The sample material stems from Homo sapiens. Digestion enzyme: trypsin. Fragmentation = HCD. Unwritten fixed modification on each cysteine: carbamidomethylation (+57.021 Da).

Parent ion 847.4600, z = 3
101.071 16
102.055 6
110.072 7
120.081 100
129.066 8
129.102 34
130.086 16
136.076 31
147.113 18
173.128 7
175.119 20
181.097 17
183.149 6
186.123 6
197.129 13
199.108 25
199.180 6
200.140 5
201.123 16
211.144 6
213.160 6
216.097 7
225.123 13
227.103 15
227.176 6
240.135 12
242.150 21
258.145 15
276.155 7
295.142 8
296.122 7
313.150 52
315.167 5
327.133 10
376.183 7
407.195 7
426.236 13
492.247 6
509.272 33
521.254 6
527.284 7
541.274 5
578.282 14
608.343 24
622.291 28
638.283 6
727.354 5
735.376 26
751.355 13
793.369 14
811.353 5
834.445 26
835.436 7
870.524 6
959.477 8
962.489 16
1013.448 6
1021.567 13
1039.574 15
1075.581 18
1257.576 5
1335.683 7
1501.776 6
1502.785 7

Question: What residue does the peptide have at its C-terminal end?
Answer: Lysine (K).

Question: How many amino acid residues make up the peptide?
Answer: Peptide length = 23 residues.

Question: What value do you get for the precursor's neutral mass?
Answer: Result 2539.358 Da; calc: (m/z − 1.00728) × 3.

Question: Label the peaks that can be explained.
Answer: imm(Q) = 101.07 | imm(E) = 102.06 | y1-H2O = 129.10 | y1-NH3 = 130.09 | y1 = 147.11 | TV-CO internal = 173.13 | b2-H2O = 181.10 | GK internal = 186.12 | b2 = 199.11 | IL-CO internal = 199.18 | TV internal = 201.12 | VL internal = 213.16 | SQ internal = 216.10 | EP internal = 227.10 | IL internal = 227.18 | LQ internal = 242.15 | y2-H2O = 258.15 | y2 = 276.16 | b3-H2O = 295.14 | b3-NH3 = 296.12 | b3 = 313.15 | GKE internal = 315.17 | y3 = 407.20 | b4 = 426.24 | b5-H2O = 509.27 | b5 = 527.28 | b6-H2O = 608.34 | y5 = 622.29 | y6 = 735.38 | y7 = 834.45 | y8 = 962.49 | b10-H2O = 1021.57 | b10 = 1039.57 | y9 = 1075.58 | b13-NH3 = 1335.68 | y13 = 1501.78 | y13 iso1 = 1502.79

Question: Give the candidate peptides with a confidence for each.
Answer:
#1 [Acetyl]-VGNLTVVGKEPESILQVLSQMEK	99%

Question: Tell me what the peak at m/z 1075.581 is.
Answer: The annotation at m/z 1075.581 is y9, which stands for the last 9 residues (LQVLSQMEK), charge 1+.

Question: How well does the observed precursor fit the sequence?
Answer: The calculated m/z equals 847.4595; accordingly, the error equals +0.6 ppm.

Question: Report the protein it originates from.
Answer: Aspartate aminotransferase, cytoplasmic (GOT1, P17174), residues 268 to 290.

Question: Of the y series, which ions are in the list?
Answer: y1, y2, y3, y5, y6, y7, y8, y9 and y13.